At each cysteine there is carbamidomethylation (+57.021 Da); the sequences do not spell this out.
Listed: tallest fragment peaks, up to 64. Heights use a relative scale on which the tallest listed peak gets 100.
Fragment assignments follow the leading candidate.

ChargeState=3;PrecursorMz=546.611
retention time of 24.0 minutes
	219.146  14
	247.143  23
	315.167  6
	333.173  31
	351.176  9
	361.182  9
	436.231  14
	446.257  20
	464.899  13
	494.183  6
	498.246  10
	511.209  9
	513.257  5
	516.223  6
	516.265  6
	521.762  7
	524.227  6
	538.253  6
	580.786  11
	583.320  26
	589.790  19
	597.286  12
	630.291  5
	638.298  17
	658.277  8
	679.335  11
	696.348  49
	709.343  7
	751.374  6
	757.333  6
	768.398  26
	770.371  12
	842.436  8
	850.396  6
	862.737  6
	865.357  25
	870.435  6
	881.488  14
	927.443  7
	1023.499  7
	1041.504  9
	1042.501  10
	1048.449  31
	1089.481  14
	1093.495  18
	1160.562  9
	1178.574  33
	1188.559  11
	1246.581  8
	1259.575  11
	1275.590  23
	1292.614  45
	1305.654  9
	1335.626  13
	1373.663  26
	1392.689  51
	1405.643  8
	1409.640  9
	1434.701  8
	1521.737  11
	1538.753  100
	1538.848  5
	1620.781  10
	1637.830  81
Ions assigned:
y13+: 1538.753
p+: 1637.830
y12++: 696.348
y11+: 1292.614
y10+: 1178.574
y3+: 333.173
y12-H2O+: 1373.663
y7+: 768.398
y5+: 583.320
y11-NH3+: 1275.590
b2+: 247.143
y4+: 446.257
y10++: 589.790
y11-NH3++: 638.298
int. IGQH: 436.231
a2+: 219.146
y8+: 881.488
y13-NH3+: 1521.737
y10-H2O++: 580.786
int. FVNH: 498.246
y9+ isotope: 1042.501
y10-H2O+: 1160.562
int. VNHC: 511.209
y9+: 1041.504
b11+: 1305.654
int. VNH: 351.176
b12+: 1434.701
a7+: 842.436
y9-H2O+: 1023.499
b8+: 927.443
b12-NH3++: 709.343
y3-H2O+: 315.167
b7+: 870.435
y7-NH3+: 751.374
b6+: 757.333
Call: VFVNHCIGQHLEGK - high
Bond coverage: 12 of 13
Source protein: Acyl-[acyl-carrier-protein] dehydrogenase MbtN (CCNA_00077, A0A0H3C2N9)
Location: 311-324

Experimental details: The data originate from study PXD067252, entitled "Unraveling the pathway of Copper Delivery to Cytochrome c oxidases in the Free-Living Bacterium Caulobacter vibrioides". The origin of the sample is Caulobacter vibrioides NA1000. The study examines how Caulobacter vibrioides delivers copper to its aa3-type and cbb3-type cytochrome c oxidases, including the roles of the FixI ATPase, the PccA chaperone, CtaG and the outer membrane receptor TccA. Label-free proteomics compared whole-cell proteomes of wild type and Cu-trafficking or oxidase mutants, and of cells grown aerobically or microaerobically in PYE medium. Conditions of this sample: strain: NA1000; material: whole cells. Protease used: trypsin. The instrument was timsTOF Pro.